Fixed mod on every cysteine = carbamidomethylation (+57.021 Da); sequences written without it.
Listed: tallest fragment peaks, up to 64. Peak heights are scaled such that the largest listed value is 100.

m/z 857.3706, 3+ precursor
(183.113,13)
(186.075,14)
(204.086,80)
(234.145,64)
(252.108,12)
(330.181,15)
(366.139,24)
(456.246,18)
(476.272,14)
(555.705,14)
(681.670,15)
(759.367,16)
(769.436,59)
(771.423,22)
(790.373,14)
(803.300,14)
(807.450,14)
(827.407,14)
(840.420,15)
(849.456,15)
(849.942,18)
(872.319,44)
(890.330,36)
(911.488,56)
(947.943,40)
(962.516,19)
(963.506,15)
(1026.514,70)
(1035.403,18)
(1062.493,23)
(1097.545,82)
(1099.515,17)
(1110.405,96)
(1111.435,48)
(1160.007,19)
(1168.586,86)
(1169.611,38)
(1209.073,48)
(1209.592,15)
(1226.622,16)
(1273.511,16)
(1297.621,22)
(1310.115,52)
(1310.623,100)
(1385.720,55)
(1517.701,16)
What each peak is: 234.145 = y2 +SK; 476.272 = y4 +IE; 911.488 = y8; 456.246 = y8^2; 1026.514 = y9 +D; 1097.545 = y10 +A; 1168.586 = y11 +A; 1297.621 = y12 +E; 1517.701 = y14 +GY; 759.367 = y14^2; 1160.007 = y21^2; 252.108 = b2 +HN; 803.300 = b7; 890.330 = b8 +S; 1110.405 = b10 +YG; 555.705 = b10^2; 872.319 = b8-H2O
Candidates, best first:
- HNEDGSYSYGYEAADGSYKIESK | confident
Mods: none; Formula: C111H156N28O43; Calculated mass: 2569.0881 Da; Mass error: +0.7 ppm; Matched intensity: 44%; Cleavages seen: 12 of 22; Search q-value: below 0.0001; Species: Nasonia vitripennis; Neutral mass: 2569.090 Da

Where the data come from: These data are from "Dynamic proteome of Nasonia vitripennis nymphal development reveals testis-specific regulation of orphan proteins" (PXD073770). Source organism: Nasonia vitripennis. The enzyme used for digestion was trypsin. Measurements were performed with Q Exactive HF as the instrument.